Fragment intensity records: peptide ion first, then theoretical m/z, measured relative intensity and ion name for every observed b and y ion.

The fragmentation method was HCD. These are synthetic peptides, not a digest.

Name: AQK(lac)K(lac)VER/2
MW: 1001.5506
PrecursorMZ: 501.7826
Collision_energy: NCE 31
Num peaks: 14
175.12 31 y1
200.10 39 b2
302.18 2 y4²⁺
304.16 24 y2
400.22 19 b3
402.23 22 y5²⁺
403.23 31 y3
466.26 10 y6²⁺
600.34 4 b4
603.35 59 y4
699.40 1 b5
803.46 100 y5
828.45 1 b6
931.52 2 y6

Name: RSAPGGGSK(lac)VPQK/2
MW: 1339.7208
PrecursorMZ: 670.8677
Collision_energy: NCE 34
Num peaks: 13
147.11 10 y1
275.17 7 y2
315.18 4 b3
372.22 99 y3
435.73 4 b9²⁺
471.29 5 y4
485.26 2 b10²⁺
533.79 3 b11²⁺
583.29 4 b7
670.33 6 b8
870.44 31 b9
969.51 100 b10
1194.62 11 b12

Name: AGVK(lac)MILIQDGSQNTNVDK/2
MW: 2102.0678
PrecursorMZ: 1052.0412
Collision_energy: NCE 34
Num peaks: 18
147.11 17 y1
228.13 17 b3
262.14 23 y2
428.25 100 b4
475.25 19 y4
559.29 89 b5
576.30 26 y5
672.37 50 b6
690.34 48 y6
785.46 35 b7
962.45 68 y9
1016.52 50 y18²⁺
1077.48 48 y10
1205.54 55 y11
1318.62 88 y12
1431.71 71 y13
1544.79 41 y14
1675.83 24 y15

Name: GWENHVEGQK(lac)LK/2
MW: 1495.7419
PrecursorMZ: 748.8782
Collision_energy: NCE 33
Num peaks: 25
147.11 51 y1
244.11 69 b2
260.20 42 y2
373.15 14 b3
460.31 37 y3
487.19 4 b4
505.79 41 y8²⁺
562.81 28 y9²⁺
588.37 6 y4
619.28 9 b10²⁺
624.25 41 b5
627.33 24 y10²⁺
645.39 58 y5
720.37 6 y11²⁺
723.32 44 b6
774.44 100 y6
852.36 28 b7
873.50 100 y7
909.38 10 b8
1010.56 39 y8
1037.44 63 b9
1124.61 30 y9
1237.56 50 b10
1253.65 26 y10
1350.64 19 b11

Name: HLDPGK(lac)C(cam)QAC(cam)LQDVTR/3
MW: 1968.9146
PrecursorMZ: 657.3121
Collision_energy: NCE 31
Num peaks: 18
175.12 56 y1
183.59 1 b3²⁺
251.15 24 b2
276.17 29 y2
309.66 2 y5²⁺
360.69 21 b6²⁺
366.18 44 b3
375.24 8 y3
446.22 5 y7²⁺
490.26 22 y4
520.25 8 b5
618.32 55 y5
720.37 100 b6
731.40 43 y6
860.39 7 y14²⁺
880.40 3 b7
891.44 6 y7
1008.46 3 b8

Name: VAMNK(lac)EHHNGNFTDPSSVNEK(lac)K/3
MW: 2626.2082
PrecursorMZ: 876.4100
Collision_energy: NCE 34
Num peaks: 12
147.11 15 y1
171.11 38 b2
347.23 38 y2
480.75 18 y8²⁺
590.31 35 y4
652.79 17 b11²⁺
776.41 17 y6
834.37 11 b14²⁺
863.45 12 y7
960.50 100 y8
1075.53 17 y9
1176.57 17 y10

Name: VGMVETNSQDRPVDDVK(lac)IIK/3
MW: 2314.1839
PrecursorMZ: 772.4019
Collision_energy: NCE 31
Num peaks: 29
147.11 64 y1
157.10 36 b2
187.14 3 y3²⁺
260.20 23 y2
288.14 69 b3
373.28 7 y3
387.21 6 b4
516.25 23 b5
573.40 14 y4
627.87 11 y10²⁺
672.47 14 y5
707.34 2 b13²⁺
731.34 10 b7
787.49 5 y6
818.37 2 b8
822.37 2 b15²⁺
849.95 26 y14²⁺
900.48 57 y15²⁺
902.52 4 y7
965.00 100 y16²⁺
1001.59 2 y8
1014.53 69 y17²⁺
1061.46 1 b10
1080.05 17 y18²⁺
1098.64 4 y9
1108.56 38 y19²⁺
1217.56 1 b11
1254.74 5 y10
1584.86 1 y13

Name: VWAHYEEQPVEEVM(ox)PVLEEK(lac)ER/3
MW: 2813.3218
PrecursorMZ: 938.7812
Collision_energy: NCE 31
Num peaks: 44
175.12 13 y1
286.15 4 b2
304.16 10 y2
317.16 1 y4²⁺
393.68 1 b6²⁺
438.23 3 y6²⁺
458.20 6 b7²⁺
494.25 8 b4
504.28 4 y3
522.23 11 b8²⁺
536.29 17 y8²⁺
570.76 14 b9²⁺
609.81 9 y9²⁺
620.29 8 b10²⁺
633.32 11 y4
657.31 6 b5
659.34 1 y10²⁺
684.81 9 b11²⁺
723.86 1 y11²⁺
749.34 10 b12²⁺
762.36 20 y5
786.36 7 b6
798.87 1 b13²⁺
837.92 1 y13²⁺
872.39 2 b14²⁺
875.45 34 y6
886.44 2 y14²⁺
915.40 13 b7
920.91 1 b15²⁺
950.47 1 y15²⁺
974.52 9 y7
1043.46 68 b8
1071.57 100 y8
1091.51 1 b18²⁺
1140.51 3 b9
1218.60 30 y9
1229.58 1 y19²⁺
1239.58 11 b10
1317.67 7 y10
1368.62 8 b11
1497.66 5 b12
1575.76 4 y12
1596.73 1 b13
1743.77 2 b14

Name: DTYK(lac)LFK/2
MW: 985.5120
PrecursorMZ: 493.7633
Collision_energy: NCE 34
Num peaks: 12
147.11 53 y1
217.08 23 b2
294.18 73 y2
380.15 2 b3
385.73 11 y5²⁺
407.27 57 y3
436.25 2 y6²⁺
580.26 7 b4
607.38 84 y4
693.35 2 b5
770.44 100 y5
871.49 4 y6

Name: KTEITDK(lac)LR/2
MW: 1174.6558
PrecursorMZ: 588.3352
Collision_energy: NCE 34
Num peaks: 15
175.12 20 y1
230.15 8 b2
288.20 3 y2
302.18 1 y4²⁺
359.19 4 b3
472.28 3 b4
488.32 22 y3
524.29 2 y8²⁺
603.35 13 y4
688.35 3 b6
704.39 51 y5
817.48 38 y6
946.52 66 y7
1001.55 2 b8
1047.57 100 y8

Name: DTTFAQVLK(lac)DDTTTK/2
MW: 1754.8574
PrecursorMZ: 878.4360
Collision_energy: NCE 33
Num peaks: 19
147.11 12 y1
217.08 8 b2
248.16 11 y2
318.13 17 b3
349.21 14 y3
450.26 21 y4
465.20 9 b4
497.26 2 y8²⁺
536.24 16 b5
565.28 24 y5
664.29 6 b6
680.31 45 y6
763.36 7 b7
880.43 62 y7
993.51 100 y8
1092.58 59 y9
1220.64 36 y10
1291.67 48 y11
1438.74 10 y12

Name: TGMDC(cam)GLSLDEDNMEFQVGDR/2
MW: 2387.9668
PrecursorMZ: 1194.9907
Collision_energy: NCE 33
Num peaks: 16
175.12 76 y1
347.17 88 y3
405.14 25 b4
446.24 52 y4
574.29 31 y5
721.36 61 y6
850.41 35 y7
981.45 18 y8
1095.49 48 y9
1210.52 35 y10
1339.56 32 y11
1454.59 82 y12
1567.67 61 y13
1654.70 100 y14
1767.79 22 y15
1824.81 21 y16

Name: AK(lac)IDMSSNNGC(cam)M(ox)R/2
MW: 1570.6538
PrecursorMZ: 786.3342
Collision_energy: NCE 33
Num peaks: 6
175.12 7 y1
272.16 100 b2
322.15 2 y2
385.24 14 b3
500.27 10 b4
539.21 2 y4

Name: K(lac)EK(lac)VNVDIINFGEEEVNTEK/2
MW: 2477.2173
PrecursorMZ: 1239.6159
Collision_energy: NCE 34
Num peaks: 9
330.17 50 b2
377.20 13 y3
491.25 19 y4
530.28 100 b3
590.31 21 y5
629.35 22 b4
719.36 14 y6
1034.46 15 y9
1295.57 22 y11